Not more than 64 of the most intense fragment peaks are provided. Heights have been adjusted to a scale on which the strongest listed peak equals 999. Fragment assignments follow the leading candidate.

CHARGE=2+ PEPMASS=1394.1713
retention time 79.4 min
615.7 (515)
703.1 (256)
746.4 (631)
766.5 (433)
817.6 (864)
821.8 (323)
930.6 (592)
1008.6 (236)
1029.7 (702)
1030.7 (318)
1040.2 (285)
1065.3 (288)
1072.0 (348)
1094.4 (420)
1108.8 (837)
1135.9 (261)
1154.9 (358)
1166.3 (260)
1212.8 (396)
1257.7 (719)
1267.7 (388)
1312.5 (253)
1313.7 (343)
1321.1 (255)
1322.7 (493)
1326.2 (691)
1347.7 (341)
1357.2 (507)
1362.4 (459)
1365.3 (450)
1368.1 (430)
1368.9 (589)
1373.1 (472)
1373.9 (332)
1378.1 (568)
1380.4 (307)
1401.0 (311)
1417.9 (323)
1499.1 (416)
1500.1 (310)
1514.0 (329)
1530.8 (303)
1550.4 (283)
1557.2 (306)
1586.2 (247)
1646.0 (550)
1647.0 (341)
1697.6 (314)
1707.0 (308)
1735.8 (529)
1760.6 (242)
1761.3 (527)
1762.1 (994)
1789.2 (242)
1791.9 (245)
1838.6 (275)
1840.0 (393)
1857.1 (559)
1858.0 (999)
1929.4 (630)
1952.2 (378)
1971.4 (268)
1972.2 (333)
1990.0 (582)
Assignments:
mz,ion
1858.0,b16
1762.1,y16
817.6,y8
1108.8,y20^2
1257.7,y12
1029.7,y10
746.4,y7
930.6,y9
1990.0,y18
1647.0,y15
1030.7,y10 iso1
1530.8,b13
1166.3,y21^2
1008.6,b9-H2O
Interpretation: EEVVDPEDIDM(+15.99)LQ(+0.98)DLVLAATNEALK
Estimated confidence: fairly high, 95%
Mods: oxidation on M11 and deamidation on Q13
Formula: C119H195N27O47S
Share of listed intensity explained: 31%
Cleavages seen: 10 of 24
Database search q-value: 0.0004
Protein's organism: Bacillus subtilis
Neutral mass: 2786.328 Da
Order taken from the database: E1-V4, P6-E7, D8-I9, M11-Q13, D14-L15, A19-K25

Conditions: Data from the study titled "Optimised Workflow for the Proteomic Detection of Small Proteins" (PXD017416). Taxon: Bacillus subtilis subsp. subtilis str. 168. Sample details: strain: 168 trp+; material: cells (intracellular proteins); extract: Lys-C digest; method: LTQ Orbitrap Elite, CID. Acquired with CID fragmentation. Expect fragment mass errors of up to 0.5 m/z.